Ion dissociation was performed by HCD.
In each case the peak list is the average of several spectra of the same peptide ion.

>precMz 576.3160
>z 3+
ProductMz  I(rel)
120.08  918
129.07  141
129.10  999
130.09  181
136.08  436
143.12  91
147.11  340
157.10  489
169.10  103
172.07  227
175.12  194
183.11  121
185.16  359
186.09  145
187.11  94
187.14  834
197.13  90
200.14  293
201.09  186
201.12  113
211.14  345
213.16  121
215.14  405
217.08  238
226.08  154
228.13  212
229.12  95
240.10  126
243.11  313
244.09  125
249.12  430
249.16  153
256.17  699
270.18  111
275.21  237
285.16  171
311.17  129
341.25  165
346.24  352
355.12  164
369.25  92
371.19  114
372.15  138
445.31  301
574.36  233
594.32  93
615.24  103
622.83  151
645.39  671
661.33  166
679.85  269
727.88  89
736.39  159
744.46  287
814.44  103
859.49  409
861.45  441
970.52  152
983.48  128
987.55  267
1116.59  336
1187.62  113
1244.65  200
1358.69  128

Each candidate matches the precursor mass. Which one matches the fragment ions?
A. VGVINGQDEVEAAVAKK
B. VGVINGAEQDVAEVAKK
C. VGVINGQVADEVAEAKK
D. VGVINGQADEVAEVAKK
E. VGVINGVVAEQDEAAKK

B, which is VGVINGAEQDVAEVAKK.

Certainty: very strong, 99%
Labelled peaks: 129.10 -> a2; 256.17 -> b3; 645.39 -> y6; 157.10 -> b2; 859.49 -> y8; 185.16 -> VI-CO internal; 346.24 -> y3; 147.11 -> y1; 1116.59 -> y10; 243.11 -> NGA internal; 445.31 -> y4; 200.14 -> AK internal; 744.46 -> y7; 679.85 -> y13 2+; 987.55 -> y9; 275.21 -> y2; 574.36 -> y5; 172.07 -> NG internal; 228.13 -> IN internal; 1244.65 -> y12; 201.09 -> AE internal; 130.09 -> y1-NH3; 285.16 -> ING internal; 341.25 -> a4; 736.39 -> y14 2+; 970.52 -> y9-NH3; 622.83 -> y12 2+; 129.07 -> GA internal; 372.15 -> NGAE internal; 983.48 -> b10; 1358.69 -> y13; 244.09 -> QD internal; 213.16 -> VI internal; 371.19 -> AEVA internal; 201.12 -> EV-CO internal; 1187.62 -> y11; 270.18 -> GVI internal; 814.44 -> y16 2+; 229.12 -> EV internal; 594.32 -> y11 2+; 369.25 -> b4; 727.88 -> y14-NH3 2+